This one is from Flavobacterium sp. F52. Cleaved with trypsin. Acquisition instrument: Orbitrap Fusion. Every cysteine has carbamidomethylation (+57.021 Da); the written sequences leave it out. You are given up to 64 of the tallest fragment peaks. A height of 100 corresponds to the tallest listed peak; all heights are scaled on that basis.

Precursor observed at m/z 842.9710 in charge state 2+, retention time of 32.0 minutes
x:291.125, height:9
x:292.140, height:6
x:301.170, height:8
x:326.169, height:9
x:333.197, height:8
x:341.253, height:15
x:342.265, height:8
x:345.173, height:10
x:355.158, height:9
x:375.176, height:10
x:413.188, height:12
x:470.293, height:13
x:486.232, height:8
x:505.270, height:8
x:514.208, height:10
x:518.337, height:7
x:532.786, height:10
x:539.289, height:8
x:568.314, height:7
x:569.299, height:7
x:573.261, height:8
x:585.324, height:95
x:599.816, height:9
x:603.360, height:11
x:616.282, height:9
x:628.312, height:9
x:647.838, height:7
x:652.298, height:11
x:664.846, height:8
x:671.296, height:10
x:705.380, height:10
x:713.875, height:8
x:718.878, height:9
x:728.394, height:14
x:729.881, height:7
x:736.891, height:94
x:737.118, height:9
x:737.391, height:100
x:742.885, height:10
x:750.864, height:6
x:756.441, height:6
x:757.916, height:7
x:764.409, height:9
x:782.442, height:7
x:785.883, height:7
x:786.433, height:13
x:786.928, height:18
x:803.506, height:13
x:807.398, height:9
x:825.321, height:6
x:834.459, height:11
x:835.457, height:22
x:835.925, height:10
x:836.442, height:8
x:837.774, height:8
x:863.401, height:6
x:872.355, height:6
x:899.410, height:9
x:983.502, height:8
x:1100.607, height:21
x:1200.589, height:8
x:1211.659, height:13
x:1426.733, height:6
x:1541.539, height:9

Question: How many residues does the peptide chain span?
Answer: 15 residues long.

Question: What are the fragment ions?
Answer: y5 (603.360); y10 (1100.607); y13++ +KED (736.891); y14++ +V (786.433); b3 +IVK (341.253); b4 +E (470.293); b5 +D (585.324); b9 (983.502); y11-NH3++ (599.816); y13-NH3++ (728.394); b10-H2O++ (532.786); b12-H2O++ (647.838); p-NH3++ (834.459); y13++ 13C (737.391); y14++ 13C (786.928)

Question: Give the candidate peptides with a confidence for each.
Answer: IVKEDPEATVETIIK
Estimated confidence: near certain, 99%

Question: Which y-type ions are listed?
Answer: y5, y10, y13 and y14.

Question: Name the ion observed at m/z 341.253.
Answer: The peak at m/z 341.253 belongs to b3, i.e. the first 3 residues (IVK), charge 1+.

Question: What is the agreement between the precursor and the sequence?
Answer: Expected m/z 842.9720; deviation -1.2 ppm.